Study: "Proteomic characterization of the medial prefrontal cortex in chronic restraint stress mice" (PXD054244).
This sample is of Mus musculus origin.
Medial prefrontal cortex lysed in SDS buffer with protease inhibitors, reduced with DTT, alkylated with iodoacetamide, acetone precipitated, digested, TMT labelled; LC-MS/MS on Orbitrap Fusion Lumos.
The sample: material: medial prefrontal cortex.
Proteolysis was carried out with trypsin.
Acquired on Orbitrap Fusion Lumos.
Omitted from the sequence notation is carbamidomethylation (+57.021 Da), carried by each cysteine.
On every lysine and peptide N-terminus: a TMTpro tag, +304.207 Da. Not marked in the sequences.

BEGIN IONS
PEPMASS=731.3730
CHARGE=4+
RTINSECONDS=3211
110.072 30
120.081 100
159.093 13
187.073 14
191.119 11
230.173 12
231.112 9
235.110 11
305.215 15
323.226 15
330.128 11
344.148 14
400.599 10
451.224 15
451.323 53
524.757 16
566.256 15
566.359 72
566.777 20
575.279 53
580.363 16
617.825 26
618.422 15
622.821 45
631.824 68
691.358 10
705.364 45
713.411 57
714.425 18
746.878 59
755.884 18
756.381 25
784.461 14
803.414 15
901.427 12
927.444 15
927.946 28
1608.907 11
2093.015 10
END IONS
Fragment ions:
  110.072 imm(H)
  120.081 imm(F)
  187.073 internal DA
  305.215 tag ion
  344.148 internal LDD
  451.224 b5++
  451.323 y1
  524.757 b6++
  575.279 b7++
  622.821 b8-H2O++
  631.824 b8++
  705.364 b9++
  713.411 y3
  746.878 b10-H2O++
  755.884 b10++
  756.381 b10++ M+1
  784.461 y4
  803.414 b11-H2O++
  901.427 b5
  927.444 b13++
  927.946 b13++ M+1
Leading candidate: HNTEDFTLFTLDDVDAAFDK (99%)
Modifications: only the fixed ones | Monoisotopic mass: 2921.4580 Da | Mass error: +1.7 ppm | Intensity explained: 70% | Backbone bonds with an ion: 10 of 19 | Residues the ladder does not order: H1-D5, L11-D13, V14-A16, F18-D19